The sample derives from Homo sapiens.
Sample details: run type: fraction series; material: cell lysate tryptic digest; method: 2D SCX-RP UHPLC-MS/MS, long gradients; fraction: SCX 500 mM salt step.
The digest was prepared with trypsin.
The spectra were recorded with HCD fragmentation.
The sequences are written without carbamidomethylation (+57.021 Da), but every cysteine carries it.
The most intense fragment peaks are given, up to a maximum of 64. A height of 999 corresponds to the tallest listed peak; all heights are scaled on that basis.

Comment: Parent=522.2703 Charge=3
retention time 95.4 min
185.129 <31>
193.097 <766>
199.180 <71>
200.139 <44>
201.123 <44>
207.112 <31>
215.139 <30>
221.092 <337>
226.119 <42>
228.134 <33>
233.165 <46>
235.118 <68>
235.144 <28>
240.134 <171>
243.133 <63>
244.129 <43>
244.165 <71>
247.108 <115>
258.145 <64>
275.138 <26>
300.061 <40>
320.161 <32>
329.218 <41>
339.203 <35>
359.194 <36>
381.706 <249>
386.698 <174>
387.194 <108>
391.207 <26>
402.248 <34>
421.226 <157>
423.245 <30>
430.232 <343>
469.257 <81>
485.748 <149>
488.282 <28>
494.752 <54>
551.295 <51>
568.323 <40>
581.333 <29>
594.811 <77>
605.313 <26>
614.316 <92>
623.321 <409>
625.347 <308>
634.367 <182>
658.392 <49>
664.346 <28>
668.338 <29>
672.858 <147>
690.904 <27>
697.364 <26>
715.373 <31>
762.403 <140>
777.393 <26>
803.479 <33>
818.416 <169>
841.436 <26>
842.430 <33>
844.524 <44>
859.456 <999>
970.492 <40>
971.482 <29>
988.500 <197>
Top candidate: GYVGSIQ[Deamidated]PHGVFFR
Confidence in the match: 99%
Chemical formula: C74H105N19O19
Monoisotopic mass: 1563.7834 Da
Intensity explained: 70%
Bond coverage: 10 of 13
Protein match: Protein RRP5 homolog (PDCD11, Q14690)
Residues: 1329-1342
Organism: Homo sapiens
Matched peaks:
| m/z | ion |
|---|---|
| 469.257 | y3+ |
| 568.323 | y4+ |
| 625.347 | y5+ |
| 762.403 | y6+ |
| 381.706 | y6++ |
| 859.456 | y7+ |
| 430.232 | y7++ |
| 988.500 | y8+ |
| 494.752 | y8++ |
| 551.295 | y9++ |
| 594.811 | y10++ |
| 623.321 | y11++ |
| 672.858 | y12++ |
| 221.092 | b2+ |
| 320.161 | b3+ |
| 842.430 | y7-NH3+ |
| 614.316 | y11-H2O++ |
| 664.346 | y12-NH3++ |
| 193.097 | a2+ |
| 201.123 | int. SI |
| 215.139 | int. IQ[Deamidated]-CO |
| 226.119 | int. VGS-H2O |
| 235.118 | int. PH |
| 240.134 | int. GSI-H2O |
| 243.133 | int. IQ[Deamidated] |
| 244.129 | int. VGS |
| 258.145 | int. GSI |
| 391.207 | int. PHGV |